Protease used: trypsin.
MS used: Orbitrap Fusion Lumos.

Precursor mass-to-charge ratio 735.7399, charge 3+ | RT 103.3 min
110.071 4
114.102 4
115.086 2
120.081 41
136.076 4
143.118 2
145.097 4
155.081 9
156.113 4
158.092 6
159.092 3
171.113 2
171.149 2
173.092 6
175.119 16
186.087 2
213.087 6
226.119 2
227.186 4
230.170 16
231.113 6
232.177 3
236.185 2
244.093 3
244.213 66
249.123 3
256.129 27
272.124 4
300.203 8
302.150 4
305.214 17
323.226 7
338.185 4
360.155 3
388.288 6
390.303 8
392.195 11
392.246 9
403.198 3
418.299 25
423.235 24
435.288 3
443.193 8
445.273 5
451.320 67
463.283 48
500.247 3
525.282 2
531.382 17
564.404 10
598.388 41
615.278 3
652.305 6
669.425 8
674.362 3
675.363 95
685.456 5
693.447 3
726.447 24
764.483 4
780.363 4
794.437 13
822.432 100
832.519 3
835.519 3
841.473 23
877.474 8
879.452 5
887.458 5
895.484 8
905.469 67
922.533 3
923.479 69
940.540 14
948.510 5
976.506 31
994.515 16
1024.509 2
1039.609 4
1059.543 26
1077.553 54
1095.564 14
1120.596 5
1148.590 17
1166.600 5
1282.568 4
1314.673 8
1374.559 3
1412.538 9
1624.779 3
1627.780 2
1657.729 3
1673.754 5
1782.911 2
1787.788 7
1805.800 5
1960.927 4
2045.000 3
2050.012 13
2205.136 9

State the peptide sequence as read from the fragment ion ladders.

The precursor's neutral mass is 2204.198 Da, given m/z 735.7399 and charge 3+.

Start at 19.018 (water plus a proton) and follow the y series from the C-terminus:
y1 451.320: +432.302 = K(+304.21)
y2 598.388: +147.068 = F
y3 669.425: +71.037 = A
y4 726.447: +57.022 = G
y5 841.473: +115.026 = D
y6 940.540: +99.067 = V
y7 1039.609: +99.069 = V
Last y ion to MH+: 1165.60 = an open gap

Reading from the N-terminal end, the b series starts at a proton (1.007):
b1 392.246: +391.239 = S with the terminal +304.21
b2 463.283: +71.037 = A
b4 675.363: +212.080 = perhaps D + P (order unknown)
b5 822.432: +147.069 = F
b6 923.479: +101.047 = T
b7 994.515: +71.036 = A
b8 1095.564: +101.049 = T
b9 1166.600: +71.036 = A

Putting the steps together: (+304.21)-SA[212.080]FTATAVVDGAFK(+304.21). This is not a full sequence.

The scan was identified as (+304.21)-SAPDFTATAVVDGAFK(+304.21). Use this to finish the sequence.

Gap 212.080 -> PD (212.080)
Peptide mass: 2204.197 Da (calculated).

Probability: 99%
Explained peaks:
  822.432 b5
  675.363 b4
  923.479 b6
  905.469 b6-H2O
  451.320 y1
  1077.553 b8-H2O
  463.283 b2
  120.081 immonium F
  598.388 y2
  976.506 b7-H2O
  726.447 y4
  841.473 y5
  1148.590 b9-H2O
  305.214 cleaved tag
  994.515 b7
  1095.564 b8
  940.540 y6
  794.437 a5
  392.246 b1
  155.081 TA-H2O internal
  669.425 y3
  895.484 a6
  231.113 FT-H2O internal
  173.092 TA internal
  213.087 PD internal
  445.273 b2-H2O
  1166.600 b9
  1039.609 y7
  145.097 TA-CO internal
  272.124 VDG internal
  435.288 a2
  922.533 y6-H2O
  249.123 FT internal
  360.155 PDF internal
  244.093 DGA internal
  171.113 AV internal
  143.118 AV-CO internal